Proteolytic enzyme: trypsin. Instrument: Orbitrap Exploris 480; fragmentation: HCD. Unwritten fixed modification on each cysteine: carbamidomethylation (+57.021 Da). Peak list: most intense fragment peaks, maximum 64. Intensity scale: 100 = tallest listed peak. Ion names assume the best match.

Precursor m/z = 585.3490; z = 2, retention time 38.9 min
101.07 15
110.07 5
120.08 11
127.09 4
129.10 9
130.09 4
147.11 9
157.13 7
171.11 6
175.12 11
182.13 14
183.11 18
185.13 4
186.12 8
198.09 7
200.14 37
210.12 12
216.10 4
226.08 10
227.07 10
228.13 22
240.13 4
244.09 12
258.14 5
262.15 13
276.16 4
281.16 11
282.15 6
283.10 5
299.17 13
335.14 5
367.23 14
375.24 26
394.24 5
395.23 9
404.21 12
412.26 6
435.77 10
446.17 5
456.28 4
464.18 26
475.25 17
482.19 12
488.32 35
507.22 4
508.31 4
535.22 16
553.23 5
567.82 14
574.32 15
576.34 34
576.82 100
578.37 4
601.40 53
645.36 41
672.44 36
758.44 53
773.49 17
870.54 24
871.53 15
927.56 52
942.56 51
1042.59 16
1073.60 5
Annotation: y8 at 758.44 | y10 at 942.56 | y7 at 645.36 | a2 at 200.14 | parent-18^2 at 576.34 | b2 at 228.13 | y5 at 475.25 | y9 at 871.53 | y6 at 574.32 | a1 at 101.07 | b3 at 299.17 | y4 at 404.21 | b2-18 at 210.12 | b3-18 at 281.16 | y1-18 at 129.10 | y1 at 147.11 | b4-17 at 395.23 | b3-17 at 282.15 | b4 at 412.26 | y2-18 at 258.14 | b4-18 at 394.24 | b5-17 at 508.31 | y2 at 276.16 | y1-17 at 130.09 | b6-18 at 578.37
Sequence: QVAILAVAGAEK (confidence 99%)
Calculated mass: 1168.6816 Da
Precursor error: +1.6 ppm
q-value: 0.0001
Residues whose order the peaks leave open: Q1-V2, G9-A10
Probably mixed in: QDGPTALILSR, charge 2, m/z 585.83; its peaks: y1 at 175.12 | b2 at 244.09 | y2 at 262.15 | y3 at 375.24 | y4 at 488.32 | y5 at 601.40 | y6 at 672.44 | y7 at 773.49 | y8 at 870.54 | y9 at 927.56 | y10 at 1042.59